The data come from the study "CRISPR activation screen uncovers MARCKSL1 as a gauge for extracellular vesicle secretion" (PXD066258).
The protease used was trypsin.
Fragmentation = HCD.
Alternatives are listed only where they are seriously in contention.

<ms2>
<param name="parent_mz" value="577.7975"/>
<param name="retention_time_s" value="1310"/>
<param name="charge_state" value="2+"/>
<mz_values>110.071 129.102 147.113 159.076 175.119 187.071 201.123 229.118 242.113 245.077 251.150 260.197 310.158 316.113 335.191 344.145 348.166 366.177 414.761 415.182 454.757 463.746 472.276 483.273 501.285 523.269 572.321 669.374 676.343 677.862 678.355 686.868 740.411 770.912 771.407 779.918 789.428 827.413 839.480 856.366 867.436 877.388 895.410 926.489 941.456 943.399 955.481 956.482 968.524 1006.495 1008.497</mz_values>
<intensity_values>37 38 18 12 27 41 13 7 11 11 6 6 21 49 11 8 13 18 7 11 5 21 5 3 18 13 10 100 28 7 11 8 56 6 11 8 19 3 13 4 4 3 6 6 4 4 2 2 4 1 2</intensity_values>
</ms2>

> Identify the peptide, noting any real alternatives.
ADEVAPAK(+226.08)K
How sure: very likely

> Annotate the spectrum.
  147.113 y1
  501.285 y2
  572.321 y3
  669.374 y4
  335.191 y4++
  740.411 y5
  839.480 y6
  968.524 y7
  187.071 b2
  316.113 b3
  415.182 b4
  129.102 y1-H2O
  483.273 y2-H2O
  159.076 a2
  201.123 internal-EV-CO
  229.118 internal-EV
  245.077 internal-DE
  344.145 internal-DEV
  523.269 internal-PAK(+226.08)

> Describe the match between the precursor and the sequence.
Calc. m/z 577.7973, error +0.3 ppm.